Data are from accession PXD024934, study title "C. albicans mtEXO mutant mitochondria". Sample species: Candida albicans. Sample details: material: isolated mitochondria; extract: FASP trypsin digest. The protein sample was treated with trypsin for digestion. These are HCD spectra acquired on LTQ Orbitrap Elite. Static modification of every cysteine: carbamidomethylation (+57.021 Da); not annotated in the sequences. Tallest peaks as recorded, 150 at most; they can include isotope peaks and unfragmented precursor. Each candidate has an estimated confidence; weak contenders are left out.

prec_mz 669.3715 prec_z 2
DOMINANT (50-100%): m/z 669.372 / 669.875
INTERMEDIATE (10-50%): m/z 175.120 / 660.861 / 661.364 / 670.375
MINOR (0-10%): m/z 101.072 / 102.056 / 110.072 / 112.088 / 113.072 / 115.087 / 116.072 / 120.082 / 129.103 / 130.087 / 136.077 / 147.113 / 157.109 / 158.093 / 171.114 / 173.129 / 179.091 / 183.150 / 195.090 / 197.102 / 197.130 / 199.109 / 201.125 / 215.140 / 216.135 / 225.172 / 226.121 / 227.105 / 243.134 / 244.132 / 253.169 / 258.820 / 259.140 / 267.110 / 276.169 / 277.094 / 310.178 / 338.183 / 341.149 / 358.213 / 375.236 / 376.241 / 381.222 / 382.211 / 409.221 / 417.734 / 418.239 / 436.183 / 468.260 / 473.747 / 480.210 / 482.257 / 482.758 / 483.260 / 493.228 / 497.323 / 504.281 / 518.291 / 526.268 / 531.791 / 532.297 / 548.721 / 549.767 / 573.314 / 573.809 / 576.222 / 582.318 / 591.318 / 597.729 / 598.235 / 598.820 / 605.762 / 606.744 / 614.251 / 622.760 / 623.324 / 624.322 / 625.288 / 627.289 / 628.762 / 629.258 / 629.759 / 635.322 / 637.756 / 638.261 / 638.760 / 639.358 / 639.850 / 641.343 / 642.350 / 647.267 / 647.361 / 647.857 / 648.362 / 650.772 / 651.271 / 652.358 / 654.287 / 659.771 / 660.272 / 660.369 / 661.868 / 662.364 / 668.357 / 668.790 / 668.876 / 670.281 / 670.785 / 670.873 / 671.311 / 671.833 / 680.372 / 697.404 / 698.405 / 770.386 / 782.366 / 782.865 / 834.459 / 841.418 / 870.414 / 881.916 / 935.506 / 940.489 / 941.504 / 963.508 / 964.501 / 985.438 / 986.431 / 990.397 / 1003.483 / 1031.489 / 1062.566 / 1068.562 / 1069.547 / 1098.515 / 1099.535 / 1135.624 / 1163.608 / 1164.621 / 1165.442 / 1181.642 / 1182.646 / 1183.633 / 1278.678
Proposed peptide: RLQVAEHEVTR
Match confidence: near certain
Modifications: none | Calculated monoisotopic mass: 1336.7211 Da | Share of listed intensity explained: 74% | Backbone bonds with an ion: 10 of 10 | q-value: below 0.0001 | Protein match: 37S ribosomal protein MRP2, mitochondrial (MRP2, Q5AJZ7) | Protein's organism: Candida albicans | Observed mass: 1336.728 Da
Assigned peaks:
| m/z | ion |
|---|---|
| 101.072 | immonium Q |
| 102.056 | immonium E |
| 110.072 | immonium H |
| 112.088 | immonium R-NH3 |
| 157.109 | y1-H2O |
| 158.093 | y1-NH3 |
| 171.114 | internal VA |
| 173.129 | internal VT-CO |
| 175.120 | y1 |
| 201.125 | internal VT |
| 253.169 | b2-NH3 |
| 259.140 | y2-NH3 |
| 267.110 | internal EH |
| 276.169 | y2 |
| 358.213 | y3-NH3 |
| 375.236 | y3 |
| 376.241 | y3+i |
| 381.222 | b3-NH3 |
| 409.221 | b7-NH3(2+) |
| 417.734 | b7(2+) |
| 418.239 | b7(2+)+i |
| 473.747 | b8-NH3(2+) |
| 482.257 | b8(2+) |
| 482.758 | b8(2+)+i |
| 483.260 | b8(2+)+2i |
| 497.323 | b4 |
| 504.281 | y4 |
| 526.268 | y9-NH3(2+) |
| 531.791 | b9(2+) |
| 532.297 | b9(2+)+i |
| 573.314 | b10-H2O(2+) |
| 573.809 | b10-NH3(2+) |
| 582.318 | b10(2+) |
| 591.318 | y10(2+) |
| 623.324 | y5-H2O |
| 624.322 | y5-NH3 |
| 641.343 | y5 |
| 642.350 | y5+i |
| 660.369 | p-H2O(2+) |
| 660.861 | p-NH3(2+) |
| 661.364 | p-NH3(2+)+i |
| 661.868 | p-NH3(2+)+2i |
| 662.364 | p-NH3(2+)+3i |
| 669.372 | p(2+) |
| 669.875 | p(2+)+i |
| 670.375 | p(2+)+2i |
| 670.873 | p(2+)+3i |
| 680.372 | b6-NH3 |
| 697.404 | b6 |
| 698.405 | b6+i |
| 770.386 | y6 |
| 834.459 | b7 |
| 841.418 | y7 |
| 935.506 | a8 |
| 940.489 | y8 |
| 963.508 | b8 |
| 1062.566 | b9 |
| 1068.562 | y9 |
| 1135.624 | a10 |
| 1163.608 | b10 |
| 1164.621 | b10+i |
| 1181.642 | y10 |
| 1182.646 | y10+i |